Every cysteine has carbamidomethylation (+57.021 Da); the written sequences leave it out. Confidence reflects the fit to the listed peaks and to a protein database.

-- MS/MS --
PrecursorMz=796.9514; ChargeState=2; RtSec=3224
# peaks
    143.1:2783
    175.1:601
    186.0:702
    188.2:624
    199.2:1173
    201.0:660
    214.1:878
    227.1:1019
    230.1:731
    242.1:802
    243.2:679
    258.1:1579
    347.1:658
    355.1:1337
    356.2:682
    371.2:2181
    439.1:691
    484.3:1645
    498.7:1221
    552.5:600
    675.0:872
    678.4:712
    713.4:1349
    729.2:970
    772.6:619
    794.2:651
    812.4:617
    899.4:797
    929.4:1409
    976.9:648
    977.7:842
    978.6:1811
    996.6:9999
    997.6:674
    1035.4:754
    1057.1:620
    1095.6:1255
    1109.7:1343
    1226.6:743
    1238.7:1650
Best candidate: ILQELPSVSQETLK[+8.0142]
Chance of being right: 0.99
Elemental formula: C64[13C]6H121N15[15N]2O24
Monoisotopic mass: 1591.8912 Da
Error: -1.9 ppm
Cleavages seen: 8 of 13
Measured neutral mass: 1591.888 Da
Fragment matches: 713.4 -> y6, 812.4 -> y7, 899.4 -> y8, 996.6 -> y9, 498.7 -> y9^2, 1109.7 -> y10, 1238.7 -> y11, 227.1 -> b2, 355.1 -> b3, 484.3 -> b4, 1095.6 -> b10, 978.6 -> y9-H2O, 675.0 -> y12-H2O^2, 199.2 -> a2, 997.6 -> y9 M+1

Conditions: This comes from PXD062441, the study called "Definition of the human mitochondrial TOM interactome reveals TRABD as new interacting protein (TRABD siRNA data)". Sample species: Homo sapiens. Experimental condition: strain: HEK293 Flp-In T-REx; material: whole cell lysate; medium: SILAC DMEM high glucose with 10% dialyzed FBS; time: 72 h after siRNA transfection; silac mix: TRABD siRNA versus non-targeting siRNA. Proteins were subjected to digestion with trypsin. These are HCD spectra acquired on Orbitrap Ascend. Low-resolution MS/MS; allow 0.5 m/z on fragment masses.